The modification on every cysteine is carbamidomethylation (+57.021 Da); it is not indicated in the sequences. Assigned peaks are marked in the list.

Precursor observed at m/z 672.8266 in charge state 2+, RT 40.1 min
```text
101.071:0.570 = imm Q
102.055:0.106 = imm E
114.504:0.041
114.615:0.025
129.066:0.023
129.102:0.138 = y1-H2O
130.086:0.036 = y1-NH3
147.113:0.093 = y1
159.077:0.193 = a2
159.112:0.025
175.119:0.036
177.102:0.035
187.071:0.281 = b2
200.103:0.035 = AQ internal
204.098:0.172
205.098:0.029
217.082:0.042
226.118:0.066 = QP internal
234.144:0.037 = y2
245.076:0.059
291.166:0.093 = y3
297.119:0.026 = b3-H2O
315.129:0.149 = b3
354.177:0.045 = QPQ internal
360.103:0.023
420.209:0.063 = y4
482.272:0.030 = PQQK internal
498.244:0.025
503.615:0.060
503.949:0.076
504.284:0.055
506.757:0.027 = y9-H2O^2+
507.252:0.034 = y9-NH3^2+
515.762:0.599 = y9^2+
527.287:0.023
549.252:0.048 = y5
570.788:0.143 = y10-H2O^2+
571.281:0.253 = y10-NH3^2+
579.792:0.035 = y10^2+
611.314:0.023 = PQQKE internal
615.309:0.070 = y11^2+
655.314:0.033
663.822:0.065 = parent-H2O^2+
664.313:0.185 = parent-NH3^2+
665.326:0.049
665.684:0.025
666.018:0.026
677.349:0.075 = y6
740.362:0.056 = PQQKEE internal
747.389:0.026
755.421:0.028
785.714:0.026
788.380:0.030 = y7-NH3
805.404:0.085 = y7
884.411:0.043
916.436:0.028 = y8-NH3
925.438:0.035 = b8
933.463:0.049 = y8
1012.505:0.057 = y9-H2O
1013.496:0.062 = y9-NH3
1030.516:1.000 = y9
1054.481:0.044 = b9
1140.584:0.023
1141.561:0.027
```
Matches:
1) DAQPQQKEEGSK | 99%
Modified residues: none
Elemental formula: C54H89N17O23
Error: +5.1 ppm
Bond coverage: 11 of 11
Cleavage: one end was not made by the enzyme

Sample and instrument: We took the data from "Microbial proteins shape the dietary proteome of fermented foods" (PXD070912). Experimental condition: material: tempeh; extract: SDS lysate, S-Trap tryptic peptides. The digest was prepared with trypsin. MS/MS on Orbitrap Exploris 480, fragmentation by HCD.